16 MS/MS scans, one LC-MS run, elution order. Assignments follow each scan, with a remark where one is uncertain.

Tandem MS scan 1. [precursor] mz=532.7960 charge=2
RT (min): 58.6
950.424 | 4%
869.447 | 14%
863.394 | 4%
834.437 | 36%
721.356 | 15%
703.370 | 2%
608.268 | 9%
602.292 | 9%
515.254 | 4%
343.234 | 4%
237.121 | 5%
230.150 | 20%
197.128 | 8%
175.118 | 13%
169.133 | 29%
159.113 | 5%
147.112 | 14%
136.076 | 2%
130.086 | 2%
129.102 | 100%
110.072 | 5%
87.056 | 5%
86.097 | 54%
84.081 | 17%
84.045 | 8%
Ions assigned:
mz,ion
147.112,y1
608.268,y5
721.356,y6
834.437,y7
230.150,b2
343.234,b3
129.102,y1-H2O
130.086,y1-NH3
84.045,immonium E-H2O
84.081,immonium K-NH3
86.097,immonium L/I
87.056,immonium N
Plausible peptides:
1. TKLLSNMEK at M+1 - 0.99

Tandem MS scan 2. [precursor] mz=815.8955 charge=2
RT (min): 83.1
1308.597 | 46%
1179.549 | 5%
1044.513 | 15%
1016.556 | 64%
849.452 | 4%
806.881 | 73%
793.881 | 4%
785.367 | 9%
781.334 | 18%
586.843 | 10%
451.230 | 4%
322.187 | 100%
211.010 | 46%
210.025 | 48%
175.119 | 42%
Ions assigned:
mz,ion
175.119,y1
322.187,y2
451.230,y3
849.452,y6
781.334,b7
1179.549,b10
1308.597,b11
1044.513,y8-NH3
806.881,prec-NH3++
Plausible peptides:
1. GITC(+57.02)HPDRIEEFR at M+1 - 0.85
2. another sequence or form - 0.15

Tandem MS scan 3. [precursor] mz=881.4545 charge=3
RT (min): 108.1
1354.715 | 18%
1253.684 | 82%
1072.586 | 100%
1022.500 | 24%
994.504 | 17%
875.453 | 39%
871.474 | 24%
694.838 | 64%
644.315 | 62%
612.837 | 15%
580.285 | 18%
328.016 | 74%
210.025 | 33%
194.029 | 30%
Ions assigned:
mz,ion
1253.684,y12
1022.500,b9
580.285,b10++
644.315,b11++
694.838,b12++
994.504,a9
Plausible peptides:
1. ARPQSGYYVHQTPALTAQTPDIAR at M+1 - 0.60
2. another sequence or form - 0.40

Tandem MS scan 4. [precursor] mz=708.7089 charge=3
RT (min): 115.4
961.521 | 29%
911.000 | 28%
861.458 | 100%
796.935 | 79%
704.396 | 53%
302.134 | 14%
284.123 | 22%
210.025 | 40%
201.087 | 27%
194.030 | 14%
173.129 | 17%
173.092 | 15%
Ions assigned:
mz,ion
704.396,y12++
796.935,y14++
861.458,y15++
911.000,y16++
961.521,y17++
201.087,b2
302.134,b3
284.123,b3-H2O
173.092,a2
Plausible peptides:
1. AETVEGQPILRPLPSAQC(+57.02)R at M+2 - 0.90

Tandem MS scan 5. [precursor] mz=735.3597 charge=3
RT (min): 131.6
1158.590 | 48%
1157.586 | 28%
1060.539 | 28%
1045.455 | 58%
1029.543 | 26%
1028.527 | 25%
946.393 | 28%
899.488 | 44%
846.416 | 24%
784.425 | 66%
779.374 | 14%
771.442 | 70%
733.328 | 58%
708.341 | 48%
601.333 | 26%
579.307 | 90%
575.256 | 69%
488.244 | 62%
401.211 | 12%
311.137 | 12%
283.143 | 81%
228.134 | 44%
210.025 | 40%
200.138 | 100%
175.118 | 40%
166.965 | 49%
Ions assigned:
mz,ion
175.118,y1
708.341,y6
779.374,y7
1060.539,y10
1157.586,y11
579.307,y11++
946.393,b8
1045.455,b9
1158.590,y11 13C
Plausible peptides:
1. MLDEREGDVPPALAGQSFNR at M+2 - 0.90

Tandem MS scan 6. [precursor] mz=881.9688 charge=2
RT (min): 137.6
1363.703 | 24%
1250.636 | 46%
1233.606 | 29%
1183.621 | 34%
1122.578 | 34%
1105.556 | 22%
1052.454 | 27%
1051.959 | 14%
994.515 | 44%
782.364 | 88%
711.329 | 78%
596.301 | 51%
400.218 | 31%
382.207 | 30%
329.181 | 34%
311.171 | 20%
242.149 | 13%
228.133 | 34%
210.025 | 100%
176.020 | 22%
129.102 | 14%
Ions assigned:
mz,ion
596.301,y5
711.329,y6
782.364,y7
994.515,y9
1122.578,y10
1250.636,y11
1363.703,y12
228.133,b2
329.181,b3
400.218,b4
129.102,y1-H2O
1105.556,y10-NH3
1233.606,y11-NH3
311.171,b3-H2O
382.207,b4-H2O
242.149,internal LQ
Plausible peptides:
1. LNTALQQIVAN(+0.98)GTYQK - 0.98

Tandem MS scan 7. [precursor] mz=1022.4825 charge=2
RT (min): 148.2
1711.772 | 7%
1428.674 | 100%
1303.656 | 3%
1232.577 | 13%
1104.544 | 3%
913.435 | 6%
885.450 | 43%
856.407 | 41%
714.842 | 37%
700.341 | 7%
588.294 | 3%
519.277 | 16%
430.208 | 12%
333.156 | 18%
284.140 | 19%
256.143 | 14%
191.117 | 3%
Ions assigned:
mz,ion
519.277,y5
1428.674,y13
714.842,y13++
856.407,y15++
913.435,y16++
333.156,b3
430.208,b4
1711.772,b15
191.117,a2
256.143,internal PW-CO
284.140,internal PW
Plausible peptides:
1. AFNPWPVC(+57.02)HTSLDGESVK - 0.80
2. AFNPWPVC(+57.02)HSTLDGESVK - 0.10
The fragments do not clearly separate these candidates.

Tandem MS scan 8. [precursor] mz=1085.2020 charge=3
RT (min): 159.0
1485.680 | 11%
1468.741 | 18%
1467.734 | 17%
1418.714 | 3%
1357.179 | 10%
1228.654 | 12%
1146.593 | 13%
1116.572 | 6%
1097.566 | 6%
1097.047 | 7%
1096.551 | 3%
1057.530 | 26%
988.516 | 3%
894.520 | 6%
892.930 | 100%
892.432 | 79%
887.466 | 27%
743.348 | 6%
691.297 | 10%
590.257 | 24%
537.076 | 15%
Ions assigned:
mz,ion
1485.680,y12
743.348,y12++
1096.551,b20++
1097.047,b20++ 13C
Plausible peptides:
1. TLRPGVEPKMVVC(+57.02)WGGHSISTEEYQYTK at M+1 - 0.45
2. another sequence or form - 0.55

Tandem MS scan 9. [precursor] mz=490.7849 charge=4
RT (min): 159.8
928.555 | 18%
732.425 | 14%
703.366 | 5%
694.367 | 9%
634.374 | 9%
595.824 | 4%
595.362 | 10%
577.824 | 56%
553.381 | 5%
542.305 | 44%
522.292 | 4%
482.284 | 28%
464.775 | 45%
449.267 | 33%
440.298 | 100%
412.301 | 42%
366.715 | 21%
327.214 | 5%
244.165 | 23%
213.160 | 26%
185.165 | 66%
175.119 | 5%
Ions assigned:
mz,ion
175.119,y1
482.284,y4
595.362,y5
732.425,y6
366.715,y6++
928.555,y8
464.775,y8++
522.292,y9++
595.824,y10++
703.366,y13++
327.214,b3
440.298,b4
553.381,b5
694.367,y13-H2O++
449.267,b9-H2O++
412.301,a4
Plausible peptides:
1. RIGILGGTFDPVHIGHLR at M+2 - 0.99

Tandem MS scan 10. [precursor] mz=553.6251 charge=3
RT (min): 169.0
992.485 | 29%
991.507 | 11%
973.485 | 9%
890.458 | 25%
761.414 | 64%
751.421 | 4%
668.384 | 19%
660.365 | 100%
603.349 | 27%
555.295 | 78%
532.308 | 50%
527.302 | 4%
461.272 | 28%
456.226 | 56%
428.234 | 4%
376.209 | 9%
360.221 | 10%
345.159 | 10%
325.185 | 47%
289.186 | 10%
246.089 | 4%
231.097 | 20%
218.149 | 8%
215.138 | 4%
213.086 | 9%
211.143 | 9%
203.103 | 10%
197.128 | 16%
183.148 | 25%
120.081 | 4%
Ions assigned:
mz,ion
218.149,y2
289.186,y3
360.221,y4
461.272,y5
532.308,y6
603.349,y7
660.365,y8
761.414,y9
890.458,y10
991.507,y11
211.143,b2
325.185,b3
456.226,b4
555.295,b5
668.384,b6
973.485,y11-H2O
751.421,b7-H2O
183.148,a2
428.234,a4
527.302,a5
197.128,internal IT-H2O
203.103,internal TE-CO
213.086,internal TE-H2O
215.138,internal IT
231.097,internal TE
246.089,internal NM
345.159,internal NMV
Plausible peptides:
1. PLNMVITETGAATAAAK - 0.90

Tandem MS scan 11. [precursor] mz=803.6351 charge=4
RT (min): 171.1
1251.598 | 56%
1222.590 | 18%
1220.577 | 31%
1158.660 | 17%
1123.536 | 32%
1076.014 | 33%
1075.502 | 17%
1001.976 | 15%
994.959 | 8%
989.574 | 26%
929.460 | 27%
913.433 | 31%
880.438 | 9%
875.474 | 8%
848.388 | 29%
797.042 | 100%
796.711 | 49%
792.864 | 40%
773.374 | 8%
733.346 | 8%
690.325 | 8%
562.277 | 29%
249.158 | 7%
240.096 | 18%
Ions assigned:
mz,ion
733.346,y6
929.460,y8
792.864,y15++
913.433,y17++
994.959,y18++
1123.536,b11
562.277,b11++
1222.590,b12
690.325,y13-NH3++
848.388,y16-NH3++
Plausible peptides:
1. SEAQGHLASLEVYLQSTGGHDTPVSDDLQR at M+1 - 0.60
2. another sequence or form - 0.40

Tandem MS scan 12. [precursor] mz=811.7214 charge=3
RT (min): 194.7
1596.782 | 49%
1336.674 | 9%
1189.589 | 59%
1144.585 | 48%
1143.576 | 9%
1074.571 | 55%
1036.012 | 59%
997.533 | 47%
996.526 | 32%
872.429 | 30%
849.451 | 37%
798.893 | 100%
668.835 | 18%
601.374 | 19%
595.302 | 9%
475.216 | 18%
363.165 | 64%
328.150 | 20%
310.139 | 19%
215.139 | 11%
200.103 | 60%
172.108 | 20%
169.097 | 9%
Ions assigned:
mz,ion
601.374,y5
1074.571,y10
1189.589,y11
595.302,y11++
1336.674,y12
668.835,y12++
1596.782,y14
798.893,y14++
872.429,y15++
200.103,b2
363.165,b3
172.108,a2
310.139,internal PTE-H2O
328.150,internal PTE
475.216,internal PTEF
Plausible peptides:
1. QAYPTEFPYFN(+0.98)GMGLDKNIAR - 0.90

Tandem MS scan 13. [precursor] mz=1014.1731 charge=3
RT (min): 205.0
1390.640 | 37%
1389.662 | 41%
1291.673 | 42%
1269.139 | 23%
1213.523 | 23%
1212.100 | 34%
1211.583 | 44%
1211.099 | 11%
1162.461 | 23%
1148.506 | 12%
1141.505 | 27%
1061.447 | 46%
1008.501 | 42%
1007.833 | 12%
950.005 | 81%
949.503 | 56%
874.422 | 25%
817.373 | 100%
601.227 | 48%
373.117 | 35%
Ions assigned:
mz,ion
1291.673,y12
949.503,y17++
1211.099,y22++
1141.505,b10
874.422,b15++
1389.662,y13-NH3
1007.833,prec-NH3+++
950.005,y17++ 13C
Plausible peptides:
1. KMMNLSSSFDHRVVDGMDAALFIQAVR at M+2 - 0.60
2. another sequence or form - 0.40

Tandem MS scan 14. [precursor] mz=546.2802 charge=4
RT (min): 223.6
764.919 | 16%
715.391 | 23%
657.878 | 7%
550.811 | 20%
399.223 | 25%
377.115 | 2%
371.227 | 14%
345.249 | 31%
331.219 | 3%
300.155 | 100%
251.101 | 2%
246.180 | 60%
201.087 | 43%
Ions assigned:
mz,ion
331.219,y2
550.811,y9++
657.878,y11++
715.391,y12++
764.919,y13++
377.115,b3
Plausible peptides:
1. TC(+57.02)DYIVDTINALKDLDRR at M+1 - 0.90

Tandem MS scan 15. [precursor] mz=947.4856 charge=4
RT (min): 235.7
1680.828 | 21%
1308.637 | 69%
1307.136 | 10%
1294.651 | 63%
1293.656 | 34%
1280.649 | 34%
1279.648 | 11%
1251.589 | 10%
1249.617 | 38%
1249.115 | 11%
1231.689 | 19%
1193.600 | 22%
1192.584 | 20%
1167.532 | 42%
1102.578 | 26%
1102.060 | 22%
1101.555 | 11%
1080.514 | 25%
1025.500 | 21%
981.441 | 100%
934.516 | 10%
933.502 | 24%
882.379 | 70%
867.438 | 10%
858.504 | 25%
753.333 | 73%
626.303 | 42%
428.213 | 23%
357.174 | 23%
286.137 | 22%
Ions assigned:
mz,ion
867.438,y8
1025.500,y10
1251.589,y12
626.303,y12++
1308.637,y13
1102.578,y21-NH3++
Plausible peptides:
1. LFREIM(+15.99)SSC(+57.02)LALEQPLKVAYLGPEGTFTQAAAMK - 0.25
2. LFREIMSSC(+57.02)LALEEPLKIAYLGPEGTFTQAAAMK at M+1 - 0.20
3. LFR(+0.98)EIMSSC(+57.02)LALEEPLKIAYLGPEGTFTQAAAMK - 0.05
4. another sequence or form - 0.50

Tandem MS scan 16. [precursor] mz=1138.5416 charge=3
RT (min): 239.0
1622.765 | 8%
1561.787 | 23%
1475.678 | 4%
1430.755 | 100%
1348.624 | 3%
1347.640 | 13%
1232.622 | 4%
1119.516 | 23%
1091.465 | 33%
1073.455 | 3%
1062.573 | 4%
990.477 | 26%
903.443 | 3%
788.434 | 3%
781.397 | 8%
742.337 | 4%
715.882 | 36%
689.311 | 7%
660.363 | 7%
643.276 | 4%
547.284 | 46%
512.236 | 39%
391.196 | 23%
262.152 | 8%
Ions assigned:
mz,ion
262.152,y2
547.284,y5
660.363,y6
Plausible peptides:
1. MLNFLENASDLAEDGSEIDVEMLQSLLGDSR at M+2 - 0.55
2. another sequence or form - 0.45

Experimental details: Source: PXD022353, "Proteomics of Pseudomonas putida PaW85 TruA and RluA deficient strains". Biological source: Pseudomonas putida KT2440. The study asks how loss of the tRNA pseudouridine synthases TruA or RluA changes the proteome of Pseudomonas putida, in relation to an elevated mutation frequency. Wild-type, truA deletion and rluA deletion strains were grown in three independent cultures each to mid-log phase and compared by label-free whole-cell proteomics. Sample details: strain: PaW85 (KT2440 isogenic); material: whole cells; genotype: truA deletion; medium: M9 glucose + casamino acids; time: mid-log phase. Protease: trypsin. Acquisition instrument: LTQ Orbitrap XL.